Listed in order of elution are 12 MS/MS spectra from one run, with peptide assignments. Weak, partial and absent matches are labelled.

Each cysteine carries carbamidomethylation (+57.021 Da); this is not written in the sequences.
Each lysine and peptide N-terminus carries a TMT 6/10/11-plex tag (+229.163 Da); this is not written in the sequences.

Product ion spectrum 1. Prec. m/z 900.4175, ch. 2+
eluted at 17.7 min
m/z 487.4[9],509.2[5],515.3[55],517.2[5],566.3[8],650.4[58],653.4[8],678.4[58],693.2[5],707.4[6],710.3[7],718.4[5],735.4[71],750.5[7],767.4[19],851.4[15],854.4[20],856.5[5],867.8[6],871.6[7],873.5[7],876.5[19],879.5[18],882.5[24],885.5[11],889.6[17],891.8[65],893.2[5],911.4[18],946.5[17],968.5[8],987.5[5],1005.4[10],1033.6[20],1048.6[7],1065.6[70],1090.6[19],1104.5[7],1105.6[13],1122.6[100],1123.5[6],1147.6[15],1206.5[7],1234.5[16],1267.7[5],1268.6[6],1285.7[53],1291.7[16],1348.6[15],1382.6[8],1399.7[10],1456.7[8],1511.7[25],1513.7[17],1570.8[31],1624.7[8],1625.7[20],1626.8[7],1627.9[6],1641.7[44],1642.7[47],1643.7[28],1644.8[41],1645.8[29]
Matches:
#1 GGGNYGPGGSGGSGGYGGR (99%)
Fragment ions: 1122.6: y14, 735.4: b6, 1065.6: y13, 891.8: p-18(2+), 650.4: a5, 678.4: b5, 515.3: b4, 1285.7: y15, 1511.7: b16, 854.4: y10, 1033.6: b10, 1625.7: b18, 1090.6: b11, 767.4: y9, 911.4: y11, 1513.7: y18, 946.5: b9, 889.6: b8, 1234.5: b13, 1291.7: b14, 1147.6: b12, 1348.6: b15, 1105.6: y14-17, 1399.7: y16, 487.4: a4, 1382.6: y16-17, 968.5: y12, 566.3: y6, 653.4: y7, 1456.7: y17, 1048.6: y13-17, 1104.5: y14-18, 710.3: y8, 750.5: y9-17, 1626.8: b18 iso1, 871.6: b8-18, 1268.6: y15-17, 707.4: a6, 1123.5: y14 iso1, 509.2: y5, 718.4: b6-17, 1267.7: y15-18

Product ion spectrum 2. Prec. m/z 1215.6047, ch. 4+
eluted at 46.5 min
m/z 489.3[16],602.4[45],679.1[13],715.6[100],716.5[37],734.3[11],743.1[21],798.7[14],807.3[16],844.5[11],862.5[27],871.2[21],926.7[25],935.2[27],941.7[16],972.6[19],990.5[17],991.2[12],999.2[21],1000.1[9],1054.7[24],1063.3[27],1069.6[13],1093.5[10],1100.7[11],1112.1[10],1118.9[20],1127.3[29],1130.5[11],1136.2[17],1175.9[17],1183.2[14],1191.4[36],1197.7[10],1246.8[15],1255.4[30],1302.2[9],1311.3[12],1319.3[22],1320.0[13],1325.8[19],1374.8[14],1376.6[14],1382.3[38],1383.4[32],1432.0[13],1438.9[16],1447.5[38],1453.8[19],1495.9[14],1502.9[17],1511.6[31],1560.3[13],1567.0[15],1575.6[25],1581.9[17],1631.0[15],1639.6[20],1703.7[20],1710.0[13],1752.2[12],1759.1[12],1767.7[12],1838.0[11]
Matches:
#1 STAILPEQQQQQQQQQQQQQQQQQQQQQQQQQQYHIR at M+1 (55%)
#2 STAILPEQQQQQQQQQQ[+0.9840]QQQQQQQQQQQQQQQQYHIR (5%)
#3 STAILPEQQQQQQQQQ[+0.9840]QQQQQQQQQQQQQQQQQYHIR (5%)
#4 STAILPEQQQQQQQQ[+0.9840]QQQQQQQQQQQQQQQQQQYHIR (5%)
#5 other (30%)
The 1 Da shift has two readings: isotope or deamidation.
Fragment ions, taking the likeliest candidate: 715.6: b5, 602.4: b4, 1382.3: y32(3+), 1447.5: y22(2+), 1191.4: y18(2+), 1511.6: y23(2+), 1255.4: y19(2+), 1127.3: y17(2+), 1063.3: y16(2+), 935.2: y14(2+), 1575.6: y24(2+), 1319.3: y20(2+), 743.1: y11(2+), 999.2: y15(2+), 871.2: y13(2+), 1639.6: y25(2+), 1703.7: y26(2+), 972.6: y7, 1453.8: b11, 1325.8: b10, 1175.9: b18(2+), 1136.2: y26(3+), 1581.9: b12, 489.3: b3, 941.7: b7, 1495.9: b23(2+), 679.1: y10(2+), 1432.0: b22(2+), 1069.6: b8, 1710.0: b13, 1767.7: y27(2+), 1752.2: b27(2+), 1100.7: y8, 844.5: y6, 1838.0: b14, 1197.7: b9, 1093.5: y25(3+)

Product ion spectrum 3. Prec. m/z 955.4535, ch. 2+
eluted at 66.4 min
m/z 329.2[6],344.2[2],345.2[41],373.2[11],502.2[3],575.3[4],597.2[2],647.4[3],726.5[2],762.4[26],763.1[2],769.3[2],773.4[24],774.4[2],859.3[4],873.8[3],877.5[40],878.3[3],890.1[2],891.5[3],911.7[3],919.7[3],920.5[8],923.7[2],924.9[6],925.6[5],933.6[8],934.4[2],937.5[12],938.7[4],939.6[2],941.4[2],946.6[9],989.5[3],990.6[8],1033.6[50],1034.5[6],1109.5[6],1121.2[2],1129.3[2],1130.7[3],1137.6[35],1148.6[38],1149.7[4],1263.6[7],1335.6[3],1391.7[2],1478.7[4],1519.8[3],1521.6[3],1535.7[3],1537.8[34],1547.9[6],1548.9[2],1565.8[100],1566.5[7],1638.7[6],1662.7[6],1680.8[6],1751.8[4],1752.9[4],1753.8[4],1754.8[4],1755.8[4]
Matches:
#1 N[+0.9840]SSQDDLFPTSDTPR (98%)
Fragment ions: 1565.8: y14, 1033.6: y9, 345.2: b1, 877.5: b6, 1148.6: y10, 1137.6: b8, 1537.8: b12, 762.4: b5, 773.4: y7, 373.2: y3, 946.6: p-18(2+), 920.5: y8, 990.6: b7, 1263.6: y11, 1638.7: b13, 1034.5: y9 iso1, 1478.7: y13, 1149.7: y10 iso1, 859.3: b6-18, 575.3: y5, 1130.7: y10-18, 1519.8: b12-18, 878.3: b6 iso1, 1335.6: b10, 647.4: b4, 502.2: b3-17, 1391.7: y12, 774.4: y7 iso1

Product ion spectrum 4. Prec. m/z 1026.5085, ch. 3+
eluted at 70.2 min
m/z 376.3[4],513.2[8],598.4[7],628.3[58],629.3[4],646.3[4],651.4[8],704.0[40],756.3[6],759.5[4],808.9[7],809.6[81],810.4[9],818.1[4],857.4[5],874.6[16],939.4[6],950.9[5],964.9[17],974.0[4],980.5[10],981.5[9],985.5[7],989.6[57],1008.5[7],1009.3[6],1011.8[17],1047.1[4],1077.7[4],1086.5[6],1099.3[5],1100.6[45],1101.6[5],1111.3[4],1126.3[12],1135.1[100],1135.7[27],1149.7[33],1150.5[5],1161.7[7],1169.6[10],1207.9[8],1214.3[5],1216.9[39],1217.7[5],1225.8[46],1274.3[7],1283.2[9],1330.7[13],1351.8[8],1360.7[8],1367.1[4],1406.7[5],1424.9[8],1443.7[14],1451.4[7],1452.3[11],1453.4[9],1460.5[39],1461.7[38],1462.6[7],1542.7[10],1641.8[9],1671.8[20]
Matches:
#1 DGE[-18.0106]DQTQDTELVETRPAGDGTFQK (50%)
#2 D[-18.0106]GEDQTQDTELVETRPAGDGTFQK (25%)
#3 DGED[-18.0106]QTQDTELVETRPAGDGTFQK (10%)
The doubt is over which residue is modified.
Fragment ions, taking the likeliest candidate: 1135.1: b19(2+), 809.6: y5, 628.3: b4, 989.6: y16(2+), 1225.8: y20(2+), 1100.6: b8, 704.0: y11(2+), 1149.7: y9, 1671.8: b13, 964.9: b15(2+), 874.6: y14(2+), 1443.7: b11, 1330.7: b10, 1126.3: b19-18(2+), 1542.7: b12, 980.5: y16-18(2+), 810.4: y5 iso1, 1283.2: y21(2+), 1351.8: b23(2+), 513.2: b3, 651.4: y3, 985.5: b7, 1274.3: y21-18(2+), 1161.7: y19(2+), 756.3: b5, 1406.7: y11, 1150.5: y9 iso1, 1101.6: b8 iso1, 857.4: b6, 1214.3: b21(2+), 759.5: y12-18(2+), 629.3: b4 iso1, 818.1: y13(2+), 1367.1: y23(2+), 1077.7: b18(2+), 376.3: y1, 1047.1: y17(2+), 1111.3: y18(2+)

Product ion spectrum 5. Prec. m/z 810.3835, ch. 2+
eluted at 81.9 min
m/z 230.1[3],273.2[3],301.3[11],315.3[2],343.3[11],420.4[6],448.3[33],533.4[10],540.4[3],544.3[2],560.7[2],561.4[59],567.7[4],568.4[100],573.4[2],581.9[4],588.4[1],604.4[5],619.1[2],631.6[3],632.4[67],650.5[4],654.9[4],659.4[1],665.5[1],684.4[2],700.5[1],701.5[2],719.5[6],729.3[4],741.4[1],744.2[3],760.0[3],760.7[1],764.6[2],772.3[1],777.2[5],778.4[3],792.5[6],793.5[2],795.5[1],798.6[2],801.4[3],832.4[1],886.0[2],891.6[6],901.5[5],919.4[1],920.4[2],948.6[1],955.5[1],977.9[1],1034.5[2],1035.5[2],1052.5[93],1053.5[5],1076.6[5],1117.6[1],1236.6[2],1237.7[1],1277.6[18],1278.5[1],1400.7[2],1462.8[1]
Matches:
#1 LPQPPEGQCYSN[+0.9840] (85%)
#2 other (15%)
Fragment ions: 568.4: b3, 1052.5: y9, 1277.6: y11, 343.3: b1, 891.6: b6, 1076.6: b8, 1053.5: y9 iso1, 729.3: y6, 540.4: a3, 801.4: p-18(2+), 1034.5: y9-18, 1236.6: b9, 948.6: b7, 1237.7: b9 iso1, 1278.5: y11 iso1

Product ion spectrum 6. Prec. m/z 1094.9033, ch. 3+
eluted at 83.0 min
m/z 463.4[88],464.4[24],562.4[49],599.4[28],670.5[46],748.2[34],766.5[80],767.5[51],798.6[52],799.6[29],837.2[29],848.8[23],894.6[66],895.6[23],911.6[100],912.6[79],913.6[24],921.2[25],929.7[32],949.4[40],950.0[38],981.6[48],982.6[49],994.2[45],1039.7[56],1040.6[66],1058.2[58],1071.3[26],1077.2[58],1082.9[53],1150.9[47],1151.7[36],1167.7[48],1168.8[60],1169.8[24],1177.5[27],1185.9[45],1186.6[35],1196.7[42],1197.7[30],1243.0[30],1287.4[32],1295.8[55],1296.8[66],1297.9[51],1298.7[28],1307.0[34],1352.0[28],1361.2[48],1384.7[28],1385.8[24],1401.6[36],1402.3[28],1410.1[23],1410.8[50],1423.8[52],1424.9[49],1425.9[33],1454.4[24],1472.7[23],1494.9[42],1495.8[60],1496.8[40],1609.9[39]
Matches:
#1 QQLAQIQQQQANSNSSTN[+0.9840]TSQGFVSK at M+1 (30%)
#2 QQLAQIQQQQAN[+0.9840]SNSSTNTSQGFVSK at M+1 (15%)
#3 QQLAQIQQQQANSNSSTNTSQGFVSK at M+2 (15%)
#4 QQLAQIQQQQ[+0.9840]ANSNSSTNTSQGFVSK at M+1 (5%)
#5 other (35%)
The 1 Da shift has two readings: isotope or deamidation.
Fragment ions, taking the likeliest candidate: 911.6: b6, 463.4: y2, 766.5: y5, 894.6: y6 or y15(2+), 1058.2: y18(2+), 1039.7: b7, 1295.8: b9, 798.6: b5, 1423.8: b10, 767.5: y5 iso1, 1424.9: b10 iso1, 562.4: y3, 1167.7: b8, 981.6: y7, 670.5: b4, 994.2: y17(2+), 1494.9: b11, 949.4: b15(2+), 1186.6: y20(2+), 1307.0: y22(2+), 1287.4: b22(2+), 1243.0: y21(2+), 799.6: b5 iso1, 1298.7: y10, 599.4: b3, 921.2: y16-18(2+), 464.4: y2 iso1, 1385.8: y11, 1410.1: b24(2+), 1472.7: y12, 848.8: b13(2+)

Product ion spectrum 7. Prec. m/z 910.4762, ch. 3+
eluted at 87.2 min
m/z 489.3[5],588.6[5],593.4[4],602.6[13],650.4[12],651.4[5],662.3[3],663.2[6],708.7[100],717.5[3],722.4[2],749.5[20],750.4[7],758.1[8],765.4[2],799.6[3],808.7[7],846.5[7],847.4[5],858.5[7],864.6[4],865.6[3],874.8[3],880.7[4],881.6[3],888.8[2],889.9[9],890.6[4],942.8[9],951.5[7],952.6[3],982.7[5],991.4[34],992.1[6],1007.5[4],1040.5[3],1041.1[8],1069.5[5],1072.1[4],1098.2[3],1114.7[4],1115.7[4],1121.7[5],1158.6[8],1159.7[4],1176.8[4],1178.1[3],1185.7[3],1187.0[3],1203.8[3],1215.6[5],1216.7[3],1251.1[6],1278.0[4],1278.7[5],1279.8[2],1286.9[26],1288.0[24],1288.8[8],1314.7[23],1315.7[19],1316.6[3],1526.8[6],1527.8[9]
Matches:
#1 MQVEEKPDVTYSDVGGCK (99%)
Fragment ions: 708.7: b8(2+), 991.4: b13(2+), 1314.7: y10, 749.5: y5, 1315.7: y10 iso1, 602.6: b6(2+), 650.4: y4, 942.8: y13(2+), 889.9: b11(2+), 758.1: b9(2+), 750.4: y5 iso1, 951.5: y7, 1526.8: y12, 1215.6: y9, 489.3: b2, 651.4: y4 iso1, 593.4: y3, 864.6: y6, 1114.7: y8, 1216.7: y9 iso1, 717.5: b4, 952.6: y7 iso1, 1203.8: b6

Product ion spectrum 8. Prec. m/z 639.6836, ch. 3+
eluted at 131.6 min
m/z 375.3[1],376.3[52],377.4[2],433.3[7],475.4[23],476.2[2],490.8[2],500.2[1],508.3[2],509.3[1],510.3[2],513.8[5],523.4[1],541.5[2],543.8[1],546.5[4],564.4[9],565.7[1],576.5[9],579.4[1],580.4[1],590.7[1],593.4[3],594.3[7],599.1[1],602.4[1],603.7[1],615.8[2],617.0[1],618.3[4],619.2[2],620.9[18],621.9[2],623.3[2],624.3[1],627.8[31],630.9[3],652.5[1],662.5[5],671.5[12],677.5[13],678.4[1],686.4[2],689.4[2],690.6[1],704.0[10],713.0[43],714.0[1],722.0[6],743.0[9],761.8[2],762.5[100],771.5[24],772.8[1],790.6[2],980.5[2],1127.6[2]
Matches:
#1 DTN[+0.9840]GSQFFITTVK (75%)
#2 DTNGSQ[+0.9840]FFITTVK (25%)
The doubt is over which residue is modified.
Fragment ions, taking the likeliest candidate: 762.5: b12-18(2+), 376.3: y1, 713.0: b11-18(2+), 771.5: b12(2+), 475.4: y2, 620.9: b9(2+), 677.5: y4, 671.5: b10(2+), 564.4: b8(2+), 576.5: y3, 722.0: b11(2+), 662.5: b10-18(2+), 618.3: b4, 377.4: y1 iso1, 490.8: b7(2+), 1127.6: b8, 790.6: y5, 619.2: b4 iso1, 476.2: y2 iso1, 980.5: b7, 678.4: y4 iso1

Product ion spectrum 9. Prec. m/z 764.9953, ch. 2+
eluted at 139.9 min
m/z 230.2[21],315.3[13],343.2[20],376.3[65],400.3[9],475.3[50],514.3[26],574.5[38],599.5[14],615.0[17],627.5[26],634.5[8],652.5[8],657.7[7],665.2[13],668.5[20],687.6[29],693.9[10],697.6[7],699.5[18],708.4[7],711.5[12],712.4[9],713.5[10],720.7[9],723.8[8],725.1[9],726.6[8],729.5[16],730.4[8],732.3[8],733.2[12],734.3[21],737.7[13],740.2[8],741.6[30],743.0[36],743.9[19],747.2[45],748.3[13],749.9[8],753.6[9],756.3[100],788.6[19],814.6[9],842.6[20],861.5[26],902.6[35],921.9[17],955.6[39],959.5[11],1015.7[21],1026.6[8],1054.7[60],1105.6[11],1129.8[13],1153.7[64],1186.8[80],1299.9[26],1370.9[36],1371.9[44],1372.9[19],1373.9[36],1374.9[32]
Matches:
#1 IGNLNTLVVK (99%)
Fragment ions: 756.3: p-18(2+), 1186.8: y9, 376.3: y1, 1153.7: b9, 1054.7: b8, 475.3: y2, 955.6: b7, 574.5: y3, 902.6: y6, 741.6: b5, 687.6: y4, 627.5: b4, 514.3: b3, 1015.7: y7, 842.6: b6, 343.2: b1, 788.6: y5, 599.5: a4, 1129.8: y8, 315.3: a1, 713.5: a5, 400.3: b2, 1026.6: a8

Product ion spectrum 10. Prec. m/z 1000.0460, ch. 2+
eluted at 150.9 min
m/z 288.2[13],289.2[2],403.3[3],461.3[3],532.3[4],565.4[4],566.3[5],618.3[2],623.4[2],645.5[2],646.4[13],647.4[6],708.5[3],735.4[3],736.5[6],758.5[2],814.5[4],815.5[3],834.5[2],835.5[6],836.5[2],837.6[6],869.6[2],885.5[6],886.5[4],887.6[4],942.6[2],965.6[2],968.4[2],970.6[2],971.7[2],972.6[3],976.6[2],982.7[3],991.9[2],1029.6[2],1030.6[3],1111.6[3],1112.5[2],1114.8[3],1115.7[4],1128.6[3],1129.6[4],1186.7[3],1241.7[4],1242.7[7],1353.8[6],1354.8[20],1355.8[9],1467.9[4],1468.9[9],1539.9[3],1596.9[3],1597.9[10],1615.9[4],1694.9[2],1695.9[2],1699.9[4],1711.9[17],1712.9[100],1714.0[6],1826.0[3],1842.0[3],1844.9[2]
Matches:
#1 ACANPAAGSVILLEN[+0.9840]LR (98%)
Fragment ions: 1354.8: b12, 1711.9: b15, 646.4: b4, 288.2: y2, 1355.8: b12 iso1, 647.4: b4 iso1, 885.5: b7, 1353.8: y13, 886.5: b7 iso1, 814.5: b6, 1241.7: b11, 1111.6: b10-17, 461.3: b2, 1596.9: b14, 1114.8: y10, 403.3: y3, 1128.6: b10, 1694.9: b15-17, 1695.9: b15-17 iso1, 618.3: a4, 758.5: y6, 1029.6: b9, 970.6: y8, 1112.5: b10-17 iso1, 645.5: y5, 942.6: b8

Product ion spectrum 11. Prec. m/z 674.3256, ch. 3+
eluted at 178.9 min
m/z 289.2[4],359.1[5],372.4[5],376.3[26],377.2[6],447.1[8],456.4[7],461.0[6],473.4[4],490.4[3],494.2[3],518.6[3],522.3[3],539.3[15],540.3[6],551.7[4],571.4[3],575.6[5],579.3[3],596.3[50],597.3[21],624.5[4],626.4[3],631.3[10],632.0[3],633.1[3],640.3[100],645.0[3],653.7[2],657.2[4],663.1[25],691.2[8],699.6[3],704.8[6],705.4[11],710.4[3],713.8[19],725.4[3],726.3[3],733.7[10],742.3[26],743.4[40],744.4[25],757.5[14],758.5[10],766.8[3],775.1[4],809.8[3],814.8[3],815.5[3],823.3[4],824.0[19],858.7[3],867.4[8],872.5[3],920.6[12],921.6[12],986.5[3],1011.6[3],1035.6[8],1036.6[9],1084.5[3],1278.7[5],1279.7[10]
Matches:
#1 LIS[+27.9949]WYDNEFGYSNR (90%)
Fragment ions: 640.3: b8(2+), 596.3: y5, 743.4: y6, 376.3: y3, 742.3: b10(2+), 744.4: y6 iso1, 597.3: y5 iso1, 713.8: b9(2+), 539.3: y4, 757.5: b4, 920.6: b5, 1035.6: b6, 456.4: b2, 540.3: y4 iso1, 377.2: y3 iso1, 1278.7: b8, 289.2: y2, 571.4: b3, 579.3: y5-17, 1084.5: y9-17, 872.5: y7, 522.3: y4-17, 725.4: y6-18, 633.1: y10(2+), 986.5: y8

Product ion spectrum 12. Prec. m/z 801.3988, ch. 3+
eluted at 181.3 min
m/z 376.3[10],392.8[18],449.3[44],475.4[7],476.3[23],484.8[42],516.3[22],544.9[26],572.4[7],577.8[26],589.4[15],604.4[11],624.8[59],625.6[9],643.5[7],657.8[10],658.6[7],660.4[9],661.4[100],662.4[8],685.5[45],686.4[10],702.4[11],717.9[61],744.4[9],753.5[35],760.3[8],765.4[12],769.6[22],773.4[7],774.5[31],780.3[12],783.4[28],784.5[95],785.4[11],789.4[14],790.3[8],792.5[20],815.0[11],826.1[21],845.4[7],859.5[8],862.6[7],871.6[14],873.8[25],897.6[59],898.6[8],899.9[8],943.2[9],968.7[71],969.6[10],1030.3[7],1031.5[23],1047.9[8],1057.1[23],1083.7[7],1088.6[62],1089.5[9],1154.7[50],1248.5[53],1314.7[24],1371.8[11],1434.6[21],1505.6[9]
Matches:
#1 DLGGIVLAN[+0.9840]ACGPCIGQWDR (98%)
Fragment ions: 661.4: y5, 784.5: b6, 968.7: b8, 1088.6: y9, 717.9: y12(2+), 624.8: y10(2+), 897.6: b7, 1248.5: y10, 1154.7: b10, 685.5: b5, 449.3: b7(2+), 484.8: b8(2+), 753.5: y13(2+), 774.5: y6, 577.8: b10(2+), 544.9: y9(2+), 1314.7: b11, 1057.1: b18(2+), 476.3: y3, 1031.5: y8, 516.3: y8(2+), 1434.6: y12, 392.8: b6(2+), 871.6: b15(2+), 1371.8: b12, 604.4: y4, 815.0: b14(2+), 785.4: b6 iso1, 969.6: b8 iso1, 657.8: b11(2+), 1505.6: y13, 660.4: y11(2+), 744.4: y13-18(2+), 1089.5: y9 iso1, 859.5: y15(2+), 899.9: b16(2+), 662.4: y5 iso1, 898.6: b7 iso1, 862.6: b15-18(2+), 1083.7: b9, 643.5: y5-18, 572.4: b4

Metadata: Sample origin: Homo sapiens. Experimental condition: run type: fraction series; strain: Jurkat; material: cells; health: T-cell acute lymphoblastic leukemia cell line; time: 4 hours; tmt channels: vehicle (DMSO) x3, ALV1 1 µM, ALV2 1 µM; fraction: 23. The proteins had been digested by trypsin. Spectra were acquired by CID fragmentation; the instrument was Orbitrap Fusion Lumos. Fragment tolerance: 0.5 m/z.